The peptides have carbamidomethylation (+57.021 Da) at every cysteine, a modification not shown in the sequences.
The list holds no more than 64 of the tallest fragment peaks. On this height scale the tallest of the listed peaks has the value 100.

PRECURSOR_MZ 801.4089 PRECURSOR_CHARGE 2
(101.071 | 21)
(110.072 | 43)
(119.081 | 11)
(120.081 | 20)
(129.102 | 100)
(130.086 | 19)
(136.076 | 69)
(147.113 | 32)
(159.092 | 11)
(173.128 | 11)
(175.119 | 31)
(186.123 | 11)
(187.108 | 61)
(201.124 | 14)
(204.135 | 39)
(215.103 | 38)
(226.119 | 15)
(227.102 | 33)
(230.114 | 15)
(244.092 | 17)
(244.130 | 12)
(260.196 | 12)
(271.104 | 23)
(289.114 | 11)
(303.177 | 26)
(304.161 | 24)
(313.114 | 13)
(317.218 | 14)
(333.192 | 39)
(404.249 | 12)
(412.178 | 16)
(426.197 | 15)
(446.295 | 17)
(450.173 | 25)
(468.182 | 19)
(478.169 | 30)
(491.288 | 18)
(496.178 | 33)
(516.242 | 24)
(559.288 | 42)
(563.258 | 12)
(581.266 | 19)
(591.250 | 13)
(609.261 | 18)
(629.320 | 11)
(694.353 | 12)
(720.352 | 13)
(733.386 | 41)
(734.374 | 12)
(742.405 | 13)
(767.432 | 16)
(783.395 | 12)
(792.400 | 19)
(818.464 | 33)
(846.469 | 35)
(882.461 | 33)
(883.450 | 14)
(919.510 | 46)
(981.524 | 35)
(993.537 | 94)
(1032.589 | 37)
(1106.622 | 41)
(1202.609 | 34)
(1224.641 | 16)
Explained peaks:
147.11: y1
204.14: y2
317.22: y3
404.25: y4
491.29: y5
767.43: y7
882.46: y8
981.52: y9
1224.64: y11
694.35: y12++
215.10: b2
720.35: b6
129.10: y1-H2O
130.09: y1-NH3
186.12: y2-H2O
187.11: a2
792.40: prec-H2O++
136.08: imm Y
Interpretation: DVYDKVDYLSSLGK (0.99)
Modified residues: none
Elemental formula: C72H112N16O25
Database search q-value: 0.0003
From protein: Flotillin-2 (FLOT2, Q14254)
Location: 156-169
Observed mass: 1600.803 Da

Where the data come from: The sample analysed here came from Homo sapiens. Sample conditions: strain: VCaP; material: prostate cancer cell line. Enzymatic digestion was performed using trypsin. The instrument was Q Exactive Plus, and the fragmentation method was HCD.